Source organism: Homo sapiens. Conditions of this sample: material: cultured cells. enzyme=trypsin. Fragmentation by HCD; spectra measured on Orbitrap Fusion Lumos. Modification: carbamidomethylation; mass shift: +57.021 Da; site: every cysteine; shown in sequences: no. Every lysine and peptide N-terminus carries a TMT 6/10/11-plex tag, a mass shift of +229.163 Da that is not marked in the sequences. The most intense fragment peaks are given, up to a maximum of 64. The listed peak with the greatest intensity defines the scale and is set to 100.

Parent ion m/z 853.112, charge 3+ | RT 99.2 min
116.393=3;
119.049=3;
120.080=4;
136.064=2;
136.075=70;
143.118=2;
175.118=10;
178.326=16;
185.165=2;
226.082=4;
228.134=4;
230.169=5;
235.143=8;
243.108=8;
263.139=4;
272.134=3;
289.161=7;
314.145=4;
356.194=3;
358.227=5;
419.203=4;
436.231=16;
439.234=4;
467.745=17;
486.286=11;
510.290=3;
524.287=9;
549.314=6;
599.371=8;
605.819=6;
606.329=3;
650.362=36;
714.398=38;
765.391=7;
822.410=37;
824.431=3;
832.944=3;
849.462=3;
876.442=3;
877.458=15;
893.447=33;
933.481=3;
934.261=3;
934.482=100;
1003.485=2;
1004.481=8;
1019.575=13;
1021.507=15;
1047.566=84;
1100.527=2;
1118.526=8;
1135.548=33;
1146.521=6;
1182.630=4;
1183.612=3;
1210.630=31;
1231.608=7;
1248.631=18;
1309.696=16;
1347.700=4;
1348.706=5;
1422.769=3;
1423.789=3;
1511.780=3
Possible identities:
#1 QQLDYGIYVINQAGDTIFNR 0.99
Modified residues: only the fixed ones
Molecular formula: C112[13C]4H178N29[15N]O35
Theoretical neutral mass: 2556.3175 Da
Backbone bonds with an ion: 19 of 19
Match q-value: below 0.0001
Residues whose order the peaks leave open: none
Annotated peaks:
175.12  y1
289.16  y2
436.23  y3
549.31  y4
650.36  y5
765.39  y6
822.41  y7
893.45  y8
1021.51  y9
1135.55  y10
1248.63  y11
1347.70  y12
358.23  b1
486.29  b2
599.37  b3
714.40  b4
877.46  b5
934.48  b6
1047.57  b7
1210.63  b8
1309.70  b9
272.13  y2-NH3
419.20  y3-NH3
1003.49  y9-H2O
1004.48  y9-NH3
1118.53  y10-NH3
1231.61  y11-NH3
849.46  a5
1019.58  a7
1182.63  a8
228.13  internal IN
235.14  internal YV-CO
243.11  internal NQ
263.14  internal YV
314.15  internal NQA
356.19  internal INQ
120.08  immonium F
136.08  immonium Y
230.17  cleaved tag
1348.71  y12 iso1